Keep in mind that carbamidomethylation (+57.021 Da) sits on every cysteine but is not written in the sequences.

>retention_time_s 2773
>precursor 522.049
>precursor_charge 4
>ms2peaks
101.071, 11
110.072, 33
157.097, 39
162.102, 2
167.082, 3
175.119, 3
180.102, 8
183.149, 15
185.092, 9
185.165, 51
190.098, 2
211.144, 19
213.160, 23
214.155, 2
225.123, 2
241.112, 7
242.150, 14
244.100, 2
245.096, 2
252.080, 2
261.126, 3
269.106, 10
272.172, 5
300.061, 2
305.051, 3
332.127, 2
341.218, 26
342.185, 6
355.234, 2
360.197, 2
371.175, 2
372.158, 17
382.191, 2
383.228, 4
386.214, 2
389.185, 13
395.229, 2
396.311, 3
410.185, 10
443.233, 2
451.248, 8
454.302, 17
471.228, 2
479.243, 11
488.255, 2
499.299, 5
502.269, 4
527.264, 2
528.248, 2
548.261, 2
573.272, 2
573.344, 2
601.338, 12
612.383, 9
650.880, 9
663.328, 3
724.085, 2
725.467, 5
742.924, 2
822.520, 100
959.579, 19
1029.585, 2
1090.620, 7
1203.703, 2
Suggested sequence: VIQLM(ox)PSPIMHPLILNPR [0.99]
Elemental formula: C95H161N25O23S2
Explained intensity: 86%
Organism: Homo sapiens
Stretches of unproven order: V1-I2, P6-S7
Assignments: y(1)+ = 175.12, y(2)+ = 272.17, y(3)+ = 386.21, y(4)+ = 499.30, y(5)+ = 612.38, y(6)+ = 725.47, y(7)+ = 822.52, y(8)+ = 959.58, y(9)+ = 1090.62, y(10)+ = 1203.70, y(11)++ = 650.88, y(13)++ = 742.92, b(2)+ = 213.16, b(3)+ = 341.22, b(4)+ = 454.30, b(5)+ = 601.34, a(2)+ = 185.17, a(5)+ = 573.34, PS-CO internal = 157.10, PS-H2O internal = 167.08, PI-CO internal = 183.15, PS internal = 185.09, PI internal = 211.14, IQ-CO internal = 214.16, MH-CO internal = 241.11, IQ internal = 242.15, M(ox)P internal = 245.10, LM(ox) internal = 261.13, MH internal = 269.11, M(ox)PS internal = 332.13, PIM internal = 342.19, IQL internal = 355.23, IMH internal = 382.19, QLM(ox) internal = 389.19, PSPI internal = 395.23, PIMH internal = 479.24, IQLM(ox) internal = 502.27, PSPIMH internal = 663.33, immonium Q = 101.07, immonium H = 110.07

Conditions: This sample is of Homo sapiens origin. Experimental condition: strain: U2OS; material: cells; method: Q Exactive HF; fraction: F6. Digestion was done with trypsin. Spectra were acquired by HCD fragmentation.